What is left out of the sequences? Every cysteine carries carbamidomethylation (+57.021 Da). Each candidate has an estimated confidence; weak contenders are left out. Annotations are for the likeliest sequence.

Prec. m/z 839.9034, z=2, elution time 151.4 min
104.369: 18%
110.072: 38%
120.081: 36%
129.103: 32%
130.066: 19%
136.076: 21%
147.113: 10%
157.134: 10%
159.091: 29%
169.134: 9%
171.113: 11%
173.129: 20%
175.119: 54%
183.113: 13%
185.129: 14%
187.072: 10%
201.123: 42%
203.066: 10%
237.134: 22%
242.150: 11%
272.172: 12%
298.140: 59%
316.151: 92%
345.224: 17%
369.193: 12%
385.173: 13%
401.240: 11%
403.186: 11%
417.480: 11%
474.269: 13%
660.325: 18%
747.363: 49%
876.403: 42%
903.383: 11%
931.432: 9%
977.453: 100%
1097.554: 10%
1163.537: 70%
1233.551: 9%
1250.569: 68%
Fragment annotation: 159.091: immonium W | 171.113: int(AV) | 173.129: a_2 | 175.119: y_1 | 183.113: b_2-H2O | 187.072: int(GE) | 201.123: b_2 | 203.066: int(SD) | 298.140: b_3-H2O | 316.151: b_3 | 345.224: y_3 | 474.269: y_4 | 660.325: y_6 | 747.363: y_7 | 876.403: y_8 | 977.453: y_9 | 1163.537: y_10 | 1233.551: y_11-NH3 | 1250.569: y_11
Plausible peptides:
#1 LSDLSWTESGEEAVR - 99%
PTMs: none; Molecular formula: C71H111N19O28; Monoisotopic mass: 1677.7846 Da; Cleavage: one end was not made by the enzyme

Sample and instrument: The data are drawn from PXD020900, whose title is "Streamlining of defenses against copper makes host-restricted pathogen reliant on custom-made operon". Organism of origin: Bordetella bronchiseptica. Recorded for this sample: material: cells; medium: Stainer-Scholte medium. Proteolytic enzyme: trypsin. Mass spectrometer used: Q Exactive.